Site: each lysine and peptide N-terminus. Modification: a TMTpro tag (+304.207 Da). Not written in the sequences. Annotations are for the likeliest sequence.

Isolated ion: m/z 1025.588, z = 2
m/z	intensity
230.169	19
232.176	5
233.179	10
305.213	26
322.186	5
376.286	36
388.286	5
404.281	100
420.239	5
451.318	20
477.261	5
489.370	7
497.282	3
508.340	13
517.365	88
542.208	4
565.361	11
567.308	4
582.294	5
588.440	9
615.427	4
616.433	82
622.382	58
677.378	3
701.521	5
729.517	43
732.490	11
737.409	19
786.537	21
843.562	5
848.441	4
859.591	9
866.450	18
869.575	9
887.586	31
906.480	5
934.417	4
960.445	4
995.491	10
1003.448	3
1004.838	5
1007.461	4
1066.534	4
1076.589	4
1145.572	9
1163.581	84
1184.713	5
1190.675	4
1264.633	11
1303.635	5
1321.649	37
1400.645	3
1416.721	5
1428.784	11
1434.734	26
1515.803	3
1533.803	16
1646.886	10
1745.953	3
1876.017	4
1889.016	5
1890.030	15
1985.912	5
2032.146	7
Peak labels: b1 = 404.281; b2 = 517.365; y9 = 1163.581; b3 = 616.433; y4 = 622.382; b4 = 729.517; y11 = 1321.649; a1 = 376.286; b6 = 887.586; y12 = 1434.734; whole tag = 305.213; b5 = 786.537; y1 = 451.318; y5 = 737.409; y6 = 866.450; y13 = 1533.803; y2 = 508.340; y10 = 1264.633; y3 = 565.361; b11 = 1428.784; y14 = 1646.886; y7 = 995.491; y9-H2O = 1145.572; a3 = 588.440; a6 = 859.591; b6-H2O = 869.575; a2 = 489.370; y9²⁺ = 582.294; y11-H2O = 1303.635; b9 = 1184.713; y12-H2O = 1416.721; a4 = 701.521; y8 = 1066.534; internal-PAEED = 542.208; y6-H2O = 848.441; y13-H2O = 1515.803
Peptide: VIVLGTPAEEDGGGK
P(correct): 99%
Mods: only the fixed ones | Molecular formula: C78[13C]14H154N18[15N]4O29 | Monoisotopic mass: 2049.1603 Da | Backbone bonds with an ion: 14 of 14 | From protein: Xaa-Arg dipeptidase (Pm20d2, A3KG59) | Organism: Mus musculus | Order not fixed by the main ion series: none

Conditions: The sample under study is from Mus musculus. Conditions of this sample: strain: C57BL/6J; genotype: wild type; mixed in run: ages 6, 15, 24 and 30 months. Proteins were subjected to digestion with trypsin. Instrument: Orbitrap Fusion Lumos.